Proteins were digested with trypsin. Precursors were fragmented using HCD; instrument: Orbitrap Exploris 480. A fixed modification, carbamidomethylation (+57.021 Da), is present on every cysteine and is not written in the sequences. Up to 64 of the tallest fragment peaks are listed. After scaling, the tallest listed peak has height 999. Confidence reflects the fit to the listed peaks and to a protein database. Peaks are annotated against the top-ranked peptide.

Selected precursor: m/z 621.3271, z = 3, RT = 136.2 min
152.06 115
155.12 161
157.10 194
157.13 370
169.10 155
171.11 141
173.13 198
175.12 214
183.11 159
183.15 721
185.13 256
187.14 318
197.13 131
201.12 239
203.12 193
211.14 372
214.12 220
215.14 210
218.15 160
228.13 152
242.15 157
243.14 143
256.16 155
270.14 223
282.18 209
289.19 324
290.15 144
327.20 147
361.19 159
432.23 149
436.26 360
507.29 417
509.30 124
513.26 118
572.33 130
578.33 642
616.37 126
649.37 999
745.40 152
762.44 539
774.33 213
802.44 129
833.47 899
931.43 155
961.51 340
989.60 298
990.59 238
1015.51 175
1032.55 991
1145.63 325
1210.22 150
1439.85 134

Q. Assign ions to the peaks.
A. 218.15: y2 +AK | 289.19: y3 +A | 436.26: y4 +F | 507.29: y5 +A | 578.33: y6 +A | 649.37: y7 +A | 762.44: y8 +L | 833.47: y9 +A | 989.60: y11 +GV | 774.33: b8 | 201.12: y2-NH3 | 270.14: b3-H2O | 214.12: int(AAA) | 228.13: int(AVG) | 256.16: int(VGV) | 290.15: int(AAF) | 327.20: int(AVGV) | 361.19: int(AAAF)

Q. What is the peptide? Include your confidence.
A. SSLEGNDAVGVALAAAFAAK 99%

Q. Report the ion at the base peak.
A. The peak at m/z 649.37 is the ion y7, which here means the last 7 residues (AAAFAAK), charge 1+.